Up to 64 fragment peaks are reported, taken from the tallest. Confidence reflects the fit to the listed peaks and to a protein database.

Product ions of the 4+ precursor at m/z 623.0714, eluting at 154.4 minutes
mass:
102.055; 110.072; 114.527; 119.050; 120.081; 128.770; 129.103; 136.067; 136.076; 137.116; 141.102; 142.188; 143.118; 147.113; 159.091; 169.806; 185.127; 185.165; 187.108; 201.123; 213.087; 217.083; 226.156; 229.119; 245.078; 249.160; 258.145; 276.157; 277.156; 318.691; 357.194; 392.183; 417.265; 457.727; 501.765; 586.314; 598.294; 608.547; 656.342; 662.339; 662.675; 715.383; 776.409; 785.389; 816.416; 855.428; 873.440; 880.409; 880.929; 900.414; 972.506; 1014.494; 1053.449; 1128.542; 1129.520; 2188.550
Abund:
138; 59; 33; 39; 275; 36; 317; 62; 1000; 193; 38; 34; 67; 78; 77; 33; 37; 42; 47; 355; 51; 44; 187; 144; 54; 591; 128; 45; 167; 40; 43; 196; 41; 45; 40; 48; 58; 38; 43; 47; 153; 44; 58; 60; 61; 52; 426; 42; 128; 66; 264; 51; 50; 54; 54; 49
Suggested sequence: YLDIPKMLDAEDIVGTARPDEK
Posterior probability: 90%
Other contenders: none close
PTMs: none
Formula: C109H177N27O37S
Calculated mass: 2488.2519 Da
Matched intensity: 68%
Organism: Homo sapiens
Order not shown by the fragments: Y1-L2, P5-I13, A17-D20
Peak identities: 102.055 is Imm-E, 129.103 is y1-H2O, 136.076 is Imm-Y, 147.113 is y1, 201.123 is int. LD-CO, 213.087 is int. PD, 217.083 is int. ED-CO, 226.156 is int. PK, 229.119 is int. LD, 245.078 is int. ED, 249.160 is a2, 258.145 is y2-H2O, 276.157 is y2, 277.156 is b2, 357.194 is b6-NH3^2, 392.183 is b3, 656.342 is y12-H2O^2, 662.339 is y18^3, 715.383 is y6, 816.416 is y7, 855.428 is y8-H2O, 873.440 is y8, 972.506 is y9

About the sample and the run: The sample is from Homo sapiens. Conditions of this sample: material: prostate tissue, FFPE radical prostatectomy; extract: whole cell protein extract, FASP digest; method: super-SILAC spike-in, SAX fractionation, Q Exactive. The proteins underwent trypsin digestion. The technique used to fragment the peptides was HCD.